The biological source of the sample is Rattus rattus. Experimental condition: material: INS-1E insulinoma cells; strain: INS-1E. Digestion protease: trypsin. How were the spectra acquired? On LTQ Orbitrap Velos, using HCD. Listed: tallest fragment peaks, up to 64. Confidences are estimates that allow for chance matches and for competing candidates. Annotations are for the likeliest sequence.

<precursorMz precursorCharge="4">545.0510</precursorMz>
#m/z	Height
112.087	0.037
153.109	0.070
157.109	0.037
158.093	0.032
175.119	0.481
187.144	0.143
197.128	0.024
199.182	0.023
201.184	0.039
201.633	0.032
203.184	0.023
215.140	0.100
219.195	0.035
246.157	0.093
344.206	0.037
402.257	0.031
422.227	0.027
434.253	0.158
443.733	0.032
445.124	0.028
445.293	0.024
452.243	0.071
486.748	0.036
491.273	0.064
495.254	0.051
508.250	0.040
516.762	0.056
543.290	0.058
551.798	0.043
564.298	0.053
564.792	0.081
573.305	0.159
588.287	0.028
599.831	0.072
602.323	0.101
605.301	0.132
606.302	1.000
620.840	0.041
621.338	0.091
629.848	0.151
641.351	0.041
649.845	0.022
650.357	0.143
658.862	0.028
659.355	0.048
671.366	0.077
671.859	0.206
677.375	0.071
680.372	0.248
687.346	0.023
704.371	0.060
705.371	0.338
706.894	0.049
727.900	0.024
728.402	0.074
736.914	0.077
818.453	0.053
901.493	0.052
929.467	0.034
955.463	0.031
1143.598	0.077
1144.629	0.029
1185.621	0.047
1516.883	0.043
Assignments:
Imm-R-NH3: 112.087
y1-H2O+: 157.109
y1-NH3+: 158.093
y1+: 175.119
int(LT-CO): 187.144
int(LT-H2O): 197.128
y3++: 201.633
int(LT): 215.140
y5++: 344.206
y3+: 402.257
b1+: 434.253
y7-NH3++: 443.733
y7++: 452.243
b2+: 491.273
y8-NH3++: 508.250
y8++: 516.762
y9-H2O++: 564.298
y9-NH3++: 564.792
y9++: 573.305
b3-H2O+: 588.287
b3+: 606.302
y10-H2O++: 620.840
y10-NH3++: 621.338
y10++: 629.848
y11-H2O++: 671.366
y11-NH3++: 671.859
a4+: 677.375
y11++: 680.372
b4+: 705.371
y12-H2O++: 727.900
y12-NH3++: 728.402
y12++: 736.914
b5+: 818.453
b6-H2O+: 901.493
Call: [iTRAQ8plex]-EGDVLTLLESEREARR
P(correct): 99%
Modifications: an iTRAQ 8-plex tag on the N-terminus; Elemental formula: C84[13C]7H157N28[15N]O32; Calculated monoisotopic mass: 2176.1755 Da; Mass error: -0.3 ppm; Intensity explained: 73%; Protein: Small ribosomal subunit protein eS28 (Rps28, P62859); Residues: 52-67; Order taken from the database: S10-E11, R12-E13, A14-R15